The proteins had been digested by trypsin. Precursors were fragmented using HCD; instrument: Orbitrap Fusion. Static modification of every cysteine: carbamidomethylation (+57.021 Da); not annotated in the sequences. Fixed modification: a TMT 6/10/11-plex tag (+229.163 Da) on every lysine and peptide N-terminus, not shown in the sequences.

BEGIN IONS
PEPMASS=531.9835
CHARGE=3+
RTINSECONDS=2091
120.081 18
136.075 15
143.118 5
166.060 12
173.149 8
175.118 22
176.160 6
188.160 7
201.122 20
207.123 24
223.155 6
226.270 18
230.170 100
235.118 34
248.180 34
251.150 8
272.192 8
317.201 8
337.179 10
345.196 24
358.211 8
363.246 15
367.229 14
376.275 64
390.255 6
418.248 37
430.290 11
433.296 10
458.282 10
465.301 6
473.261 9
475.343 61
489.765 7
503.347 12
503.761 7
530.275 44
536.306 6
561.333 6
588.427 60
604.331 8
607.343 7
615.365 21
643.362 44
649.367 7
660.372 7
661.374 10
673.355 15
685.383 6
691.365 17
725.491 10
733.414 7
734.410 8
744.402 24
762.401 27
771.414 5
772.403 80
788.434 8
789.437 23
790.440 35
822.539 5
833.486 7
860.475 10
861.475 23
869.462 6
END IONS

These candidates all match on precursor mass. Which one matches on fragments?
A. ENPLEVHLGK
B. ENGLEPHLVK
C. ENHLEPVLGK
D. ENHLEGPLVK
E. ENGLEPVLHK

Option B: ENGLEPHLVK.

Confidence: firm, 99%
Peak labels: y1 at 376.275; y2 at 475.343; y3 at 588.427; y4 at 725.491; y4^2+ at 363.246; y5 at 822.539; b2 at 473.261; b3 at 530.275; b4 at 643.362; b5 at 772.403; b6 at 869.462; b7^2+ at 503.761; a4 at 615.365; whole tag at 230.170